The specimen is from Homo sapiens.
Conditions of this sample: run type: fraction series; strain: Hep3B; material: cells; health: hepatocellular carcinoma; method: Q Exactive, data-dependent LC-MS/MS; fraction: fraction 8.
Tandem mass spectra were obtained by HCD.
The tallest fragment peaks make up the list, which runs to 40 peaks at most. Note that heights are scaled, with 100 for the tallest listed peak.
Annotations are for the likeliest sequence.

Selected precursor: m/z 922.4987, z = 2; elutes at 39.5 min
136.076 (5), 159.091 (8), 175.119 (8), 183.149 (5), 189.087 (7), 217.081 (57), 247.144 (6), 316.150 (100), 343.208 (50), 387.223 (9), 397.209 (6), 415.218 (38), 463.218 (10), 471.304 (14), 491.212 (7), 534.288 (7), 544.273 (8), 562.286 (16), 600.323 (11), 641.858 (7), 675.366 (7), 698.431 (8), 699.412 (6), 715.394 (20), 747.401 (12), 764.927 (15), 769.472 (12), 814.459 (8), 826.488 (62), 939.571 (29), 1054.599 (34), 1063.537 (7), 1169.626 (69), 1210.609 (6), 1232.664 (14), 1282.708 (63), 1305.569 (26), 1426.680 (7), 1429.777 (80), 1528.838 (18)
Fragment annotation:
y1+ 175.119
y3+ 343.208
y4+ 471.304
y6+ 698.431
y7+ 769.472
y8+ 826.488
y9+ 939.571
y10+ 1054.599
y11+ 1169.626
y12+ 1282.708
y12++ 641.858
y13+ 1429.777
y13++ 715.394
y14+ 1528.838
y14++ 764.927
y15++ 814.459
b2+ 217.081
b3+ 316.150
b4+ 415.218
b5+ 562.286
b6+ 675.366
b4-H2O+ 397.209
b5-H2O+ 544.273
a2+ 189.087
a4+ 387.223
a5+ 534.288
int. VF 247.144
int. FLDD 491.212
Ranked matches:
* SEVVFLDDIGANLKPAR: very high, 99%
Modified residues: none | Calculated monoisotopic mass: 1842.9840 Da | Backbone bonds with an ion: 13 of 16 | Taxon: Homo sapiens | Measured neutral mass: 1842.983 Da